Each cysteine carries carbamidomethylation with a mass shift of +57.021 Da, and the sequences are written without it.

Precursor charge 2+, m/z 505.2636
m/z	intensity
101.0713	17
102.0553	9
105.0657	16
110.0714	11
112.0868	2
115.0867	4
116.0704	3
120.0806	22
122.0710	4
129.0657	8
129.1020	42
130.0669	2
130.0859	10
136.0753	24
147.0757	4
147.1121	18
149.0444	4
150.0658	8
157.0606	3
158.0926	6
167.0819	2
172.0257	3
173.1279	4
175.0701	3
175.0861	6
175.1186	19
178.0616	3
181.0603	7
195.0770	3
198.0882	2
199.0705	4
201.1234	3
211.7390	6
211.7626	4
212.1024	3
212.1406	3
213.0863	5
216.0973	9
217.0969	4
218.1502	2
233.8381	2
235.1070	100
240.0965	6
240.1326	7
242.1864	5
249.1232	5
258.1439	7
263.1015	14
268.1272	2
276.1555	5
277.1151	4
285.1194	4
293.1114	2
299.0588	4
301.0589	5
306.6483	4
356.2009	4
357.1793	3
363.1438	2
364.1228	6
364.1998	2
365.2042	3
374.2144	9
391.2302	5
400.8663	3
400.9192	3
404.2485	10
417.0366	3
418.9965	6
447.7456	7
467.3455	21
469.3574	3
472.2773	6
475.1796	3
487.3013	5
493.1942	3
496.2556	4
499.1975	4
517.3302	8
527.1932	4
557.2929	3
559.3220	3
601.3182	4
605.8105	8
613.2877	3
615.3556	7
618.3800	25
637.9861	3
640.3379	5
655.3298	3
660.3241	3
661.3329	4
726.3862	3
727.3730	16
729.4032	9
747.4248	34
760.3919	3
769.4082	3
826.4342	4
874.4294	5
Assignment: DFETLKEK
Confidence: 0.99
Modifications: none
Calculated mass: 1008.5128 Da
Precursor error: -0.1 ppm
Backbone bonds with an ion: 7 of 7
Assignments: 102.06 = imm. E | 120.08 = imm. F | 129.10 = y(1)-H2O | 130.09 = y(1)-NH3 | 147.11 = y(1) | 235.11 = a(2) | 258.14 = y(2)-H2O | 263.10 = b(2) | 276.16 = y(2) | 365.20 = y(6)-H2O++ | 374.21 = y(6)++ | 404.25 = y(3) | 447.75 = y(7)++ | 472.28 = internal ETLK | 475.18 = b(4)-H2O | 493.19 = b(4) | 496.26 = precursor-H2O++ | 517.33 = y(4) | 618.38 = y(5) | 729.40 = y(6)-H2O | 747.42 = y(6)

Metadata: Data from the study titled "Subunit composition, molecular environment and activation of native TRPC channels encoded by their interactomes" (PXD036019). Species in the dataset: Mus musculus and Rattus norvegicus. Conditions of this sample: material: brain plasma membrane-enriched fraction; genotype: TRPC1 knockout; treatment: affinity purification with anti-TRPC1 antibodies (1A+1B); extract: solubilised in ComplexioLyte CL-91. Enzyme used for proteolysis: trypsin.